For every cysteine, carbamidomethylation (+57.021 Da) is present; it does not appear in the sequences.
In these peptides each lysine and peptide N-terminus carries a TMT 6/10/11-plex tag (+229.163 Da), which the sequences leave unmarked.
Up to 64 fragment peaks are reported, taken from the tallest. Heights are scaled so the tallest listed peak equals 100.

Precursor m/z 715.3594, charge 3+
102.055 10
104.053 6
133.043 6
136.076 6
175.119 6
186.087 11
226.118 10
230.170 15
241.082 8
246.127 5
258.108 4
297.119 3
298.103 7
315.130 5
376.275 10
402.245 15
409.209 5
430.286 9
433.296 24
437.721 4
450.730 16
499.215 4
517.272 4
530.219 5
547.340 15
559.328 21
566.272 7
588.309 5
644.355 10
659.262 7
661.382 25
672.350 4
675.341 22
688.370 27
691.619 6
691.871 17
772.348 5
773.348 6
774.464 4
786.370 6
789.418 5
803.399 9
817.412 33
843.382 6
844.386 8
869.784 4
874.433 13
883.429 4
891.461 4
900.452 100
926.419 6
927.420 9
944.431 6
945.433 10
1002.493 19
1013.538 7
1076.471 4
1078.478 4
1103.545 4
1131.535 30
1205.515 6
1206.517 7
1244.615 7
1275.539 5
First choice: SLEEEGQELPQSADVQR
Probability correct: 0.99
Next best: none
Modifications: only the fixed ones
Chemical formula: C86[13C]4H147N24[15N]O35
Calculated mass: 2143.0596 Da
Matched intensity: 61%
Cleavages seen: 14 of 16
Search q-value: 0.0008
Measured neutral mass: 2143.056 Da
Order not fixed by the main ion series: S1-L2, V15-Q16
Fragment annotation:
175.12: y1
402.25: y3
517.27: y4
588.31: y5
675.34: y6
803.40: y7
900.45: y8
450.73: y8^2
1013.54: y9
430.29: b2
559.33: b3
688.37: b4
817.41: b5
874.43: b6
1002.49: b7
1131.54: b8
1244.62: b9
786.37: y7-NH3
883.43: y8-NH3
789.42: a5
1103.55: a8
186.09: int. GQ
226.12: int. PQ
258.11: int. QE
297.12: int. EGQ-H2O
315.13: int. EGQ
499.22: int. PQSAD
102.06: E immonium
230.17: intact tag

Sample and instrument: The sample was sourced from Homo sapiens. Enzymatic digestion was performed using trypsin. Fragmentation was carried out by HCD, with LTQ Orbitrap as the instrument.